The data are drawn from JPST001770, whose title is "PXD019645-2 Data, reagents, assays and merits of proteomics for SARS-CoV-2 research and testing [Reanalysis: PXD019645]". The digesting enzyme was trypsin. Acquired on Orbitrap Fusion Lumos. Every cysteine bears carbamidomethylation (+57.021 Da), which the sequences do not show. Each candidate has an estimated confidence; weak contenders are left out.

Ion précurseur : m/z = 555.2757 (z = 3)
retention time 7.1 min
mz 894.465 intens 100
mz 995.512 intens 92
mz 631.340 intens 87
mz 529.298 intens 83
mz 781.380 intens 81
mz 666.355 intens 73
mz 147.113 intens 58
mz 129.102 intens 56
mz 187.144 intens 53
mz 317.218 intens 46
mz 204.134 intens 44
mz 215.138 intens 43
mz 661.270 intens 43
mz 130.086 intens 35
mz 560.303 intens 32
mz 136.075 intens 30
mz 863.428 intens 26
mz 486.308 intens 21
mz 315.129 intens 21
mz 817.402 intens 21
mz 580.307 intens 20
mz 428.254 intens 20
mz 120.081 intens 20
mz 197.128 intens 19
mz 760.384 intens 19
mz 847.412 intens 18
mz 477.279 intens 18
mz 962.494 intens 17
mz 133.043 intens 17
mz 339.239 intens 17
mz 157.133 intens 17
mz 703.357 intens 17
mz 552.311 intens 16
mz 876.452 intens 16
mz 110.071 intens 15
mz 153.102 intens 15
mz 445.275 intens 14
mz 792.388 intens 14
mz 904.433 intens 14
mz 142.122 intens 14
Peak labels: y1 +K (147.11), y2 +G (204.13), y3 +L (317.22), y4 +Q (445.28), y5 +D (560.30), y6 +A (631.34), y7 +E (760.38), y8 +S (847.41), b3 +KPL (339.24), b4 +F (486.31), b6 +CG (703.36), b7 +N (817.40), b8 +S (904.43), y1-H2O (129.10), y1-NH3 (130.09), y4-NH3 (428.25), int ADQ (315.13), imm F (120.08), imm C(cam) (133.04)
Plausible peptides:
1) KPLFCGNSEADQLGK: 99%
Calculated mass: 1662.8036 Da; Explained intensity: 42%; Bond coverage: 11 of 14; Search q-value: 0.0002; Order not fixed by the main ion series: K1-L3, C5-G6